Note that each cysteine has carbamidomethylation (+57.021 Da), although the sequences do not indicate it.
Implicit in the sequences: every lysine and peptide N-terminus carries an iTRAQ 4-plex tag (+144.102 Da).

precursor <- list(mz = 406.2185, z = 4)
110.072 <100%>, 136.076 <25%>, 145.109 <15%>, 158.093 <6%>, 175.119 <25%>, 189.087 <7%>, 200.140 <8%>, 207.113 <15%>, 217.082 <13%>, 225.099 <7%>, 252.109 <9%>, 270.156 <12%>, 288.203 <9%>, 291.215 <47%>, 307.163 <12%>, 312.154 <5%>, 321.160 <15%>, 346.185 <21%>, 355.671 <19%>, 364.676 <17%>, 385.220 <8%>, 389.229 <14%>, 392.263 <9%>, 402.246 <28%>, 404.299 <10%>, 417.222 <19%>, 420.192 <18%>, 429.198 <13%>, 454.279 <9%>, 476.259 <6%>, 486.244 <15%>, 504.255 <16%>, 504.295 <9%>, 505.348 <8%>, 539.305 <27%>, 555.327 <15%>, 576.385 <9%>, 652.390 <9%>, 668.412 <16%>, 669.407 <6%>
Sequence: SGGASHSELIHNLR
Probability correct: 99%
PTMs: only the fixed ones | Chemical formula: C65[13C]3H112N23[15N]O22 | Calculated mass: 1620.8454 Da | Precursor mass error: -0.3 ppm | Bond coverage: 11 of 13 | From protein: Protein-L-isoaspartate(D-aspartate) O-methyltransferase (Pcmt1, P23506)
Peaks accounted for:
110.072 <100%> [immonium H], 136.076 <25%> [n/a], 145.109 <15%> [whole tag], 158.093 <6%> [y1-NH3], 175.119 <25%> [y1], 189.087 <7%> [internal-SE-CO], 200.140 <8%> [n/a], 207.113 <15%> [n/a], 217.082 <13%> [internal-SE], 225.099 <7%> [internal-SH], 252.109 <9%> [internal-HN], 270.156 <12%> [y4++], 288.203 <9%> [y2], 291.215 <47%> [n/a], 307.163 <12%> [n/a], 312.154 <5%> [b6-H2O++], 321.160 <15%> [b6++], 346.185 <21%> [b3], 355.671 <19%> [b7-H2O++], 364.676 <17%> [b7++], 385.220 <8%> [y3-NH3], 389.229 <14%> [a4], 392.263 <9%> [n/a], 402.246 <28%> [y3], 404.299 <10%> [n/a], 417.222 <19%> [b4], 420.192 <18%> [b8-H2O++], 429.198 <13%> [b8++], 454.279 <9%> [n/a], 476.259 <6%> [a5], 486.244 <15%> [b5-H2O], 504.255 <16%> [b5], 504.295 <9%> [n/a], 505.348 <8%> [n/a], 539.305 <27%> [y4], 555.327 <15%> [n/a], 576.385 <9%> [n/a], 652.390 <9%> [y5], 668.412 <16%> [n/a], 669.407 <6%> [n/a]

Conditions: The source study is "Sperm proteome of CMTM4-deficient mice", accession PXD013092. The sample originates from Mus musculus. Sample conditions: material: sperm; itraq mix: Cmtm4 knockout and wild type. The sample was digested using trypsin. For these measurements the instrument was Q Exactive.